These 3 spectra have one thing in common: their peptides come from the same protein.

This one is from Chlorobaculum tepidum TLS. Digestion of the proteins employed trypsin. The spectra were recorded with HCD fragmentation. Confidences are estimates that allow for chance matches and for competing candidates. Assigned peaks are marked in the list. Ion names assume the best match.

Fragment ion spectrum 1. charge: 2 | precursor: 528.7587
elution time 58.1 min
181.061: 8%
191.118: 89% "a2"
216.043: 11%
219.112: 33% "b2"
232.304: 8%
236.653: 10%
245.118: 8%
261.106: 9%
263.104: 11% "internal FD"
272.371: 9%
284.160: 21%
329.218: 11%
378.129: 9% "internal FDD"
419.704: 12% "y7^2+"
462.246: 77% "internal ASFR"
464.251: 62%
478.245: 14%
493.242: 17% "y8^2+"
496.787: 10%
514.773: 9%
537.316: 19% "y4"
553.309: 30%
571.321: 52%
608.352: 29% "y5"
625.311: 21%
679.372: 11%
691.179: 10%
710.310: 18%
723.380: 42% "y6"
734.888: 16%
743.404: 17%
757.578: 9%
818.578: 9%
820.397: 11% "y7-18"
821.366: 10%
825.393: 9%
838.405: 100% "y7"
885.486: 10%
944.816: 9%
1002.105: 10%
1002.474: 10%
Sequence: AFDDASFRK
Confidence in the match: high, 99%
Close rivals: -

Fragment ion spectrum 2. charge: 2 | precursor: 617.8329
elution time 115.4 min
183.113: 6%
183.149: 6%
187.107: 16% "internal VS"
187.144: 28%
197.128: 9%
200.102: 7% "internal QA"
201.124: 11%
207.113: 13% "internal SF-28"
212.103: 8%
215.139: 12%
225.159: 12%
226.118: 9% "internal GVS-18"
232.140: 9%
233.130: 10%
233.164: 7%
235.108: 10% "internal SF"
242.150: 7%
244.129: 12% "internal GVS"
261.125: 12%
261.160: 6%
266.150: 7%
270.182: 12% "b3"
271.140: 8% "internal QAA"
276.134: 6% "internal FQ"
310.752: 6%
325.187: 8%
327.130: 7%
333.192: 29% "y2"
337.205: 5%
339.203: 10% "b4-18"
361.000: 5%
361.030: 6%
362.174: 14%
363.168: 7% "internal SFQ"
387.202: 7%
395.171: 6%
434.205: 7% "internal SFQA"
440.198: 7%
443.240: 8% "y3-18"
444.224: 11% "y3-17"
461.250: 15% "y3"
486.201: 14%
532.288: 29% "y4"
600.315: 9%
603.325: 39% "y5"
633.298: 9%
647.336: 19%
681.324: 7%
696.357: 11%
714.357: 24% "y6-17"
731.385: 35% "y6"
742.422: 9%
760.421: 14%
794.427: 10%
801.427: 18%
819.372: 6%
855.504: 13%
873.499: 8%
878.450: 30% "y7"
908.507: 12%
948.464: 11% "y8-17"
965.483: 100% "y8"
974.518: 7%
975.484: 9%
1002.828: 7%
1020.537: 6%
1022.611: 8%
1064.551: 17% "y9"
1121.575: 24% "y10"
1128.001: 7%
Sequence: LGVSFQAAQWK
Confidence in the match: high, 99%
Close rivals: -

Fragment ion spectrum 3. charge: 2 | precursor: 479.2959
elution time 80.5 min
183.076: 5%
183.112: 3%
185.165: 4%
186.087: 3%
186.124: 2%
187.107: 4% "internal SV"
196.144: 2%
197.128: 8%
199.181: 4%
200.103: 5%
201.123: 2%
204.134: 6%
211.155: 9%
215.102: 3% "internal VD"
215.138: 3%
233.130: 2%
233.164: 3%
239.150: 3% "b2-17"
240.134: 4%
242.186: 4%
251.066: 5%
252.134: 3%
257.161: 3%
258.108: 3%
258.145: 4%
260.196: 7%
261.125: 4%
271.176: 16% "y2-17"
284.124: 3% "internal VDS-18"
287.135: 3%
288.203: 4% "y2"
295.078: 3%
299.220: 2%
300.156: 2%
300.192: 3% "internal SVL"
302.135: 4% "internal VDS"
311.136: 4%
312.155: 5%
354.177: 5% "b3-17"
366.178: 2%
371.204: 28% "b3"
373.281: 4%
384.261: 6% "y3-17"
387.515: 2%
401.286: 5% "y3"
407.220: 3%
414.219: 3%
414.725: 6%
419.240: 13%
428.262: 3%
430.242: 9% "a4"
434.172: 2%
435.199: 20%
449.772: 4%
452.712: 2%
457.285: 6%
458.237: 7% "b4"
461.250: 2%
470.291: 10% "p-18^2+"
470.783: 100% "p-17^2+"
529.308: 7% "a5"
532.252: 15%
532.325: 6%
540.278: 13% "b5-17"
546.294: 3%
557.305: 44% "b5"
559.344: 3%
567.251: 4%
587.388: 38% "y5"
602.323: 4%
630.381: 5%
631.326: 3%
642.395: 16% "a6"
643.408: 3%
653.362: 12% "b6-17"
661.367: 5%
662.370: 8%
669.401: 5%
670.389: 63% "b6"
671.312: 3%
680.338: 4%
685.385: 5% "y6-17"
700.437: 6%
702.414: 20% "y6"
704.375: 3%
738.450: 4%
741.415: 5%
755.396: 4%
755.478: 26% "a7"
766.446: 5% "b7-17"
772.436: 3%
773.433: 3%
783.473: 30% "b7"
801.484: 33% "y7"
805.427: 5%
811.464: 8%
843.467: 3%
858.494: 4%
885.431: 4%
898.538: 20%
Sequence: RVDSVLLR
Confidence in the match: high, 99%
Close rivals: -

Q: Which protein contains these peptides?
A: Protease IV (sppA, Q8KBY8).

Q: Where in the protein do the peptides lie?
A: RVDSVLLR (91-98), LGVSFQAAQWK (174-184), AFDDASFRK (444-452).

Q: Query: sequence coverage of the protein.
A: 5% coverage, from 28 of 597 residues.